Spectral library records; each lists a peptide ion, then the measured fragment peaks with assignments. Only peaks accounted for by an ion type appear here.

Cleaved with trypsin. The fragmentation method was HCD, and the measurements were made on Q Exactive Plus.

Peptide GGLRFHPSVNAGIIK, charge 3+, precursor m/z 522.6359
110.071 / 255 = imm(H),
120.080 / 417 = imm(F),
129.102 / 883 = y1-H2O,
130.086 / 547 = y1-NH3,
143.117 / 162 = int. GL-CO,
147.112 / 727 = y1,
157.096 / 157 = int. PS-CO,
167.080 / 66 = int. PS-H2O,
171.112 / 95 = int. GL,
185.091 / 136 = int. PS,
186.085 / 66 = int. NA,
187.143 / 128 = y3++,
243.107 / 78 = int. NAG,
260.195 / 264 = y2,
334.682 / 95 = b6++,
356.191 / 89 = int. NAGI,
384.232 / 99 = b4,
417.719 / 192 = b8-H2O++,
426.724 / 144 = b8++,
430.297 / 66 = y4,
449.769 / 158 = y9++,
467.254 / 91 = b9-H2O++,
501.338 / 67 = y5,
526.256 / 90 = int. PSVNAG,
531.302 / 94 = b5,
533.279 / 315 = b10++,
568.798 / 238 = b11++,
588.302 / 114 = b12-H2O++,
588.800 / 116 = b12-NH3++,
597.309 / 649 = b12++,
615.383 / 135 = y6,
640.362 / 490 = a6,
668.358 / 999 = b6,
714.452 / 124 = y7,
801.479 / 277 = y8,
1193.614 / 71 = b12
How sure: firm

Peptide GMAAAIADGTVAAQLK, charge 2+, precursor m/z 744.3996
104.053 / 278 = imm(M),
129.102 / 591 = y1-H2O,
130.086 / 181 = y1-NH3,
147.112 / 333 = y1,
189.068 / 248 = b2,
214.117 / 169 = int. AAA,
260.105 / 459 = b3,
260.195 / 135 = y2,
271.139 / 175 = int. AAQ,
303.147 / 105 = a4,
331.141 / 334 = b4,
374.184 / 194 = a5,
388.254 / 129 = y3,
402.178 / 497 = b5,
459.291 / 190 = y4,
530.328 / 243 = y5,
787.466 / 270 = y8,
902.489 / 560 = y9,
973.527 / 999 = y10,
1086.608 / 303 = y11,
1157.649 / 177 = y12
How sure: firm